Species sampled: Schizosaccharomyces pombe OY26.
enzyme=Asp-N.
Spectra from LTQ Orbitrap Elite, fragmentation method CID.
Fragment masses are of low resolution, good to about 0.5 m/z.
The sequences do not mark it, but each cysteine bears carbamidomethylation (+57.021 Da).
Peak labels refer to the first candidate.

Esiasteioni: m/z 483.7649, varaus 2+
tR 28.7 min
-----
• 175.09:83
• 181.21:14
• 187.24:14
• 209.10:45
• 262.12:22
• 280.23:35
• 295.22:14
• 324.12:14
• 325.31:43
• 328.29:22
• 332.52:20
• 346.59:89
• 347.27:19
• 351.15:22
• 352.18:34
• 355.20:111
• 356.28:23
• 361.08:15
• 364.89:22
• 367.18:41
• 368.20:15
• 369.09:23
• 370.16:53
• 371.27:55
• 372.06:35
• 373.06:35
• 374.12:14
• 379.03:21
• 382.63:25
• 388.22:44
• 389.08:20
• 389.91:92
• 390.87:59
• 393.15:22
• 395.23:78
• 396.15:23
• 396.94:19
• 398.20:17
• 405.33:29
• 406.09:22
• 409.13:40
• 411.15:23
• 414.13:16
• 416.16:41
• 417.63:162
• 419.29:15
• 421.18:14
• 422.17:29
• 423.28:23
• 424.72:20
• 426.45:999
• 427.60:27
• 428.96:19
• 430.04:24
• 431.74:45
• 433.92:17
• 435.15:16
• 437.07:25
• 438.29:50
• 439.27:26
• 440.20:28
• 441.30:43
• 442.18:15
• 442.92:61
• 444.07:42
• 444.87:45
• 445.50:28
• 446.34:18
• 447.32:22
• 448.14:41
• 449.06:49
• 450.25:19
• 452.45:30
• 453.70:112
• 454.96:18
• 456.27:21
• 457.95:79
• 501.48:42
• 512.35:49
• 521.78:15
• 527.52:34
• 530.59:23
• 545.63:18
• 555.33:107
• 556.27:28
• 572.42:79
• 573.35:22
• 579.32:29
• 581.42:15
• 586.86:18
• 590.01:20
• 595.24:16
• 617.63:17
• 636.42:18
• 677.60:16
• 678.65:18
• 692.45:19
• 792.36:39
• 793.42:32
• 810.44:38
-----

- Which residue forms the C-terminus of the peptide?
  Arginine, written R.

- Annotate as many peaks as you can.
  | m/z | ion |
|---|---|
| 175.09 | y1+ |
| 388.22 | y3+ |
| 572.42 | y5+ |
| 355.20 | y6++ |
| 426.45 | y8++ |
| 395.23 | b4+ |
| 579.32 | b6+ |
| 371.27 | y3-NH3+ |
| 555.33 | y5-NH3+ |
| 396.15 | b4+ iso1 |
| 556.27 | y5-NH3+ iso1 |
| 573.35 | y5+ iso1 |

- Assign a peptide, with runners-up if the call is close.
  DAAHAIGRR
How sure: firm

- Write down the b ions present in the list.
  b4 and b6.

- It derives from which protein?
  Hexokinase-2 (hxk2, P50521), residues 362 to 370.

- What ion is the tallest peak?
  Peak m/z 426.45 -> y8++: the last 8 residues (AAHAIGRR), charge 2+.

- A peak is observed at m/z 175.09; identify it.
  The signal at m/z 175.09 is annotated y1+: the last residue (R), charge 1+.